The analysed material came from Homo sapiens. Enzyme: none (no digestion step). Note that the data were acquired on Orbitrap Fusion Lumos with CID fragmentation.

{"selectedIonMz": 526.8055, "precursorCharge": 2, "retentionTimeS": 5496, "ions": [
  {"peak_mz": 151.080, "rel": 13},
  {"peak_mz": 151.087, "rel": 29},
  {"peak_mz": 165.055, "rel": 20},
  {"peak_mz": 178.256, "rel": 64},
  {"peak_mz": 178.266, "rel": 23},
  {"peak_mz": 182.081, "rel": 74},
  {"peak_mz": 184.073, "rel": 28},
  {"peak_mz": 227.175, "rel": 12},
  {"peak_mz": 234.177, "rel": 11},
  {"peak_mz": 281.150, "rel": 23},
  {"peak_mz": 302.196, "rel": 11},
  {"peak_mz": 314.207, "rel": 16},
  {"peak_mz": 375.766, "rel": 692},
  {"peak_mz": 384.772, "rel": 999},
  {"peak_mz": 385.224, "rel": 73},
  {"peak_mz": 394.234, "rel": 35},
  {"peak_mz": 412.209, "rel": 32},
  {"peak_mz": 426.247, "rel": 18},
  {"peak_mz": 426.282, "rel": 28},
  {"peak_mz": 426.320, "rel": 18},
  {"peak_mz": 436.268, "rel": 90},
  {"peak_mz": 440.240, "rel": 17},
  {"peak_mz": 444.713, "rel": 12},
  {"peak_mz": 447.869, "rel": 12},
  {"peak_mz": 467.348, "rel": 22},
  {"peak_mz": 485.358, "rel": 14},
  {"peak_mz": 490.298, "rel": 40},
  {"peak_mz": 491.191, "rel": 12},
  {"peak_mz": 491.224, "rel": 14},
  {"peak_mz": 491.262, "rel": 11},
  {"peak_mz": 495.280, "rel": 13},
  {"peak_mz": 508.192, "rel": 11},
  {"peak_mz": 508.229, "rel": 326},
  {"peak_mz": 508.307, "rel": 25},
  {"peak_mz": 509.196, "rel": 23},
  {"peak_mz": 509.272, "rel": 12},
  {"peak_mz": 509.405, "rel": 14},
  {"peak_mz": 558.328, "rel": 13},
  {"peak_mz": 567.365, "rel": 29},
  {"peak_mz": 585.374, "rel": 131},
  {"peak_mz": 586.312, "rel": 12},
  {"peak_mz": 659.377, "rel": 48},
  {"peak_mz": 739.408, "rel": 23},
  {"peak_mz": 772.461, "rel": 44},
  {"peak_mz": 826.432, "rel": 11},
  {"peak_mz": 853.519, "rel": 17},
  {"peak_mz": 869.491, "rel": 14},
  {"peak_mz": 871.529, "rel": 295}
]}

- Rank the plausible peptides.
  IISPFTLVY
Match confidence: 99%
Lower-ranked matches: -

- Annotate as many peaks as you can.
  182.081 is y1; 281.150 is y2; 394.234 is y3; 495.280 is y4; 739.408 is y6; 826.432 is y7; 227.175 is b2; 314.207 is b3; 558.328 is b5; 659.377 is b6; 772.461 is b7; 871.529 is b8; 853.519 is b8-H2O

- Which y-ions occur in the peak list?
  y1, y2, y3, y4, y6 and y7.